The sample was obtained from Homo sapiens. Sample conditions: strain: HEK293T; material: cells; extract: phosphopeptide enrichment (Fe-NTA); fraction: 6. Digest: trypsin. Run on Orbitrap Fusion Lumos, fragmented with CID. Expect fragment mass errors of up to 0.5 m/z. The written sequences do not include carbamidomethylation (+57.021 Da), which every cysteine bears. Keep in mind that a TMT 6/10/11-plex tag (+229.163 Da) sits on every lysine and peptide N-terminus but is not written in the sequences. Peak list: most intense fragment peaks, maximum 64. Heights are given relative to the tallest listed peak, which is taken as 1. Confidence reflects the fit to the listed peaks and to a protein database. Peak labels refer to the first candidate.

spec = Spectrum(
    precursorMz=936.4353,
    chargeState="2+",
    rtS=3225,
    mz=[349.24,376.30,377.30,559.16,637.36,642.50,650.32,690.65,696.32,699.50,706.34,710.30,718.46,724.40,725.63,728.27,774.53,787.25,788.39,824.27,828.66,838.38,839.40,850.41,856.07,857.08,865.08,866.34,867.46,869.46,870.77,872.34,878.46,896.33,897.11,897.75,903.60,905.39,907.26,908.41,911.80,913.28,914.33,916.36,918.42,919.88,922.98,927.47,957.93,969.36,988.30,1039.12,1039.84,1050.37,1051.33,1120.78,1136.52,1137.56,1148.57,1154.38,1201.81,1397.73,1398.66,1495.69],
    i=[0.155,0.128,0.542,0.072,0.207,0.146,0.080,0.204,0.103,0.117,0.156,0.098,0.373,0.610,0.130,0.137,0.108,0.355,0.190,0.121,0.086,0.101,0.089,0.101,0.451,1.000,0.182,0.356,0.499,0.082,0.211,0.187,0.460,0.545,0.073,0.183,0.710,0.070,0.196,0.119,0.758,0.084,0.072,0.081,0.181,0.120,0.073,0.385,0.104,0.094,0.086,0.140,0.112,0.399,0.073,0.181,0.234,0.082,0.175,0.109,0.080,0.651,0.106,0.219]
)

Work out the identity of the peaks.
y6+ (559.16), y8+ (787.25), y11+ (1148.57), y13+ (1398.66), y14+ (1495.69), b1+ (377.30), b3+ (637.36), b4+ (724.40), y9-NH3+ (867.46), y14-H3PO4+ (1397.73), y14-H3PO4++ (699.50), b4-H2O+ (706.34), a1+ (349.24), a4+ (696.32), precursor-H2O++ (927.47), y8+ isotope (788.39)

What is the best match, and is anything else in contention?
FPYSPS(+79.97)PPMANGAAR (confidence 99%)

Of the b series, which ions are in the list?
b1, b3 and b4.

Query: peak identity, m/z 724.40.
What appears at m/z 724.40 is b4+, namely the first 4 residues (FPYS), charge 1+.

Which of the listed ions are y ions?
y6, y8, y11, y13 and y14.

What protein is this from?
Transcription factor GATA-6 (GATA6, Q92908), residues 263 to 277.